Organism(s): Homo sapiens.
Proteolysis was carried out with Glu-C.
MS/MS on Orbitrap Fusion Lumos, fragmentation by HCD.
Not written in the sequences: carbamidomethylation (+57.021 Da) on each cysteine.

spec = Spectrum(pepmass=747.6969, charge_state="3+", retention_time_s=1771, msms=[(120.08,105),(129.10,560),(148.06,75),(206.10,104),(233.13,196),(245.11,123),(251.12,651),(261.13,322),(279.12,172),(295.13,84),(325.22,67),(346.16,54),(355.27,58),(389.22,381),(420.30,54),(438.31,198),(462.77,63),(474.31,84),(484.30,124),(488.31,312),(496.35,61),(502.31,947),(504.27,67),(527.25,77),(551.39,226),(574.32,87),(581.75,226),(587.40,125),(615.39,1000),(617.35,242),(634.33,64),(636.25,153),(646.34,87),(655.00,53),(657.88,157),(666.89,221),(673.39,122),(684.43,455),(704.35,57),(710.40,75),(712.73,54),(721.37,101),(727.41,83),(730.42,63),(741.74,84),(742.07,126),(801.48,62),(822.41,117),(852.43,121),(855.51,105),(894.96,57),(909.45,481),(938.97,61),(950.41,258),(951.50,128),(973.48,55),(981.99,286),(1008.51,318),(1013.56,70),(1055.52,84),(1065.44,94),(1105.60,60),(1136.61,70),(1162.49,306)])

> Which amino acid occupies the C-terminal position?
That is glutamate (E).

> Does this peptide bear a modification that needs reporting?
Yes. The peptide carries the following: deamidation on N12.

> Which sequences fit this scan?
{"MFSSSAKIVKPN(deam)GEKPDEFE": "firm, 99%"}

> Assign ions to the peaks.
120.08 = imm(F) | 148.06 = y1 | 251.12 = a2 | 279.12 = b2 | 295.13 = y2 | 325.22 = internal-VKP | 438.31 = internal-IVKP | 527.25 = internal-PN(deam)GEK | 581.75 = y10(2+) | 636.25 = y5 | 646.34 = b12(2+) | 655.00 = y18(3+) | 852.43 = b8 | 894.96 = y16(2+) | 950.41 = y8 | 951.50 = b9 | 981.99 = y18(2+) | 1055.52 = y19(2+) | 1065.44 = y9 | 1162.49 = y10